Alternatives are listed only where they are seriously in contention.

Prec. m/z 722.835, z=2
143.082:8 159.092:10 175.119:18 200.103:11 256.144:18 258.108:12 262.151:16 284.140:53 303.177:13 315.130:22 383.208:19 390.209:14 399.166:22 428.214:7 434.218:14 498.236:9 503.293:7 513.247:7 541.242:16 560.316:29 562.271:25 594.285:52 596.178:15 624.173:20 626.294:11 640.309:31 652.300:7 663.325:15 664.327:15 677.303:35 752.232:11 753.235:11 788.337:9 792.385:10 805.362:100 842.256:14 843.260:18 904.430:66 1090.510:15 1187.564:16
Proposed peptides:
- AADPWVQDQMQR (99%)
PTMs: none
Formula: C61H93N19O20S
Protein's organism: Homo sapiens
Residues the ladder does not order: none
Assignments: 143.082 -> b2; 159.092 -> immonium W; 175.119 -> y1; 256.144 -> int PW-CO; 258.108 -> b3; 284.140 -> int PW; 303.177 -> y2; 383.208 -> int PWV; 399.166 -> int DPW; 434.218 -> y3; 498.236 -> int DPWV; 513.247 -> a5; 541.242 -> b5; 562.271 -> y4; 594.285 -> y9++; 626.294 -> int PWVQD; 640.309 -> b6; 677.303 -> y5; 788.337 -> y6-NH3; 805.362 -> y6; 904.430 -> y7; 1090.510 -> y8; 1187.564 -> y9

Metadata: The material is from Homo sapiens. How were the ions fragmented? By HCD.